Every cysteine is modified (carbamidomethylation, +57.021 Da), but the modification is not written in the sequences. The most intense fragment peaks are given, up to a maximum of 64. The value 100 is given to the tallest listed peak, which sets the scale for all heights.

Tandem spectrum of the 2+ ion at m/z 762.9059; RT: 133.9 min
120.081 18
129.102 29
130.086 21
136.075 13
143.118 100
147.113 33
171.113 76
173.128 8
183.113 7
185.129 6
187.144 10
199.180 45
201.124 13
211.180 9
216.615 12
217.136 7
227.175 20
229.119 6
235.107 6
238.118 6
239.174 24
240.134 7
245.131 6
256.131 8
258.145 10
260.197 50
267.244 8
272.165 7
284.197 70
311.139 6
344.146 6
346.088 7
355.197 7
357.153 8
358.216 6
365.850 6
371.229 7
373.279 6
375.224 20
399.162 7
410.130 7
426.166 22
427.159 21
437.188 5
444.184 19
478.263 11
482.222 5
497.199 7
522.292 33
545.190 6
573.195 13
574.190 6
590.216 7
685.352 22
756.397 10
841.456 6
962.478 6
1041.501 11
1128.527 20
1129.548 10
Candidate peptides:
#1 GILLSGNNAYFDIK	99%
Error: -0.8 ppm
Share of listed intensity explained: 72%
Bonds covered: 10 of 13
Protein match: Alpha-2-macroglobulin (PMI1851, B4EZT9)
Identified fragments: 147.113 = y(1) | 260.197 = y(2) | 375.224 = y(3) | 522.292 = y(4) | 685.352 = y(5) | 756.397 = y(6) | 1041.501 = y(9) | 1128.527 = y(10) | 171.113 = b(2) | 284.197 = b(3) | 129.102 = y(1)-H2O | 130.086 = y(1)-NH3 | 143.118 = a(2) | 173.128 = internal-LS-CO | 183.113 = internal-LS-H2O | 199.180 = internal-IL-CO | 201.124 = internal-LS | 227.175 = internal-IL | 229.119 = internal-DI | 235.107 = internal-AY | 240.134 = internal-LSG-H2O | 258.145 = internal-LSG | 311.139 = internal-YF | 357.153 = internal-GNNA | 371.229 = internal-LLSG | 426.166 = internal-YFD | 497.199 = internal-AYFD | 120.081 = imm(F) | 136.075 = imm(Y)

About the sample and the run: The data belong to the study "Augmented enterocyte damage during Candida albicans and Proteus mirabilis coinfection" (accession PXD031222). Species in the dataset: Candida albicans and Proteus mirabilis HI4320. Conditions of this sample: strain: HI4320; medium: KBM cell culture medium; treatment: none (unconditioned medium); time: 5 h. Protease used: trypsin. Mass spectrometer: Q Exactive HF.